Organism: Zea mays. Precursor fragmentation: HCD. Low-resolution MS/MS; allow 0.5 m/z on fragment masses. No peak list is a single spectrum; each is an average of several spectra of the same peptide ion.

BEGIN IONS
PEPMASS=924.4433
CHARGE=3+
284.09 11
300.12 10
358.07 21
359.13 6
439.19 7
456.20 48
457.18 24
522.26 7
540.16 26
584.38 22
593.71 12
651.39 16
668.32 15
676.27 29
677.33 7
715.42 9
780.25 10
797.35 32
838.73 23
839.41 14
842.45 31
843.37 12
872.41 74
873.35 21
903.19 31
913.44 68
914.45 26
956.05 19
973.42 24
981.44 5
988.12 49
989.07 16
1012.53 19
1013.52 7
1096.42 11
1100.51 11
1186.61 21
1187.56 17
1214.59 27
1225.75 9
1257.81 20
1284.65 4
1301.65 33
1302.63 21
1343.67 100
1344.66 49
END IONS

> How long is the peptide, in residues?
25 residues long.

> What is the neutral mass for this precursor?
The expression (m/z − 1.00728) × 3 evaluates to 2770.308 Da.

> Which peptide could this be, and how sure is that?
[Acetyl]-SKPADQQPSDM[Oxidation]QVDSSVAEEKPAIR - 90% or SK[Acetyl]PADQQPSDM[Oxidation]QVDSSVAEEKPAIR - 10%
Too few site-determining ions to place the modification firmly.

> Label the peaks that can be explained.
439.19 (y4-NH3), 456.20 (y4), 584.38 (y5), 593.71 (y11++), 651.39 (y12++), 780.25 (b7-NH3), 797.35 (b7), 838.73 (y15++ or y23+++), 842.45 (y7), 843.37 (y7 13C), 913.44 (y8), 914.45 (y8 13C), 981.44 (b9), 988.12 (y18++), 1012.53 (y9), 1013.52 (y9 13C), 1096.42 (b10), 1186.61 (y11), 1187.56 (y11 13C), 1257.81 (y23++), 1284.65 (y12-NH3), 1301.65 (y12), 1302.63 (y12 13C)